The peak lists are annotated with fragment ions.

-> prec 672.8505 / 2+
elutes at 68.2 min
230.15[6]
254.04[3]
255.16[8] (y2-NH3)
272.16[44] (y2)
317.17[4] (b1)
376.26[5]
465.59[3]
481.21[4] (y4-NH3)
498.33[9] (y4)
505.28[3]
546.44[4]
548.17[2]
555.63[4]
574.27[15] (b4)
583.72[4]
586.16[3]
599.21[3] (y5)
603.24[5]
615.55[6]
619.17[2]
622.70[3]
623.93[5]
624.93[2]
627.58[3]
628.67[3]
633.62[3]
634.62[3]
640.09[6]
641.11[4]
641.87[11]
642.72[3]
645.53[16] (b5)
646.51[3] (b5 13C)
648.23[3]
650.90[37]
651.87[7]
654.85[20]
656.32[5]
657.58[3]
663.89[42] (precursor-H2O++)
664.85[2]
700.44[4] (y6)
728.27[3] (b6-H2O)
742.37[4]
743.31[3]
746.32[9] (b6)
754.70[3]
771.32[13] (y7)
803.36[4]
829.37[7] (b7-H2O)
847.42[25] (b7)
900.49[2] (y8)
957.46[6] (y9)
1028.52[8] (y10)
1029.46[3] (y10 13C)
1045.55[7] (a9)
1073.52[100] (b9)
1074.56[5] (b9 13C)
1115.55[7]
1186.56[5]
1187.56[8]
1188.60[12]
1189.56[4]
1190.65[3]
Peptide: (tmt)-SAGEATTPEPR 0.99
Error: -1.4 ppm | Intensity explained: 60% | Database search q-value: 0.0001 | From protein: Wolframin (Wfs1, Q9JLT5) | Species: Rattus norvegicus | Residues the ladder does not order: P8-E9, P10-R11

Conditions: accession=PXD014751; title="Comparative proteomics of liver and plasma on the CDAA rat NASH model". The sample is from Rattus norvegicus. Protein digestion was performed with trypsin. Acquisition details: instrument Orbitrap Fusion Lumos, fragmentation CID. Fragments were measured at unit resolution, so match them within 0.5 m/z.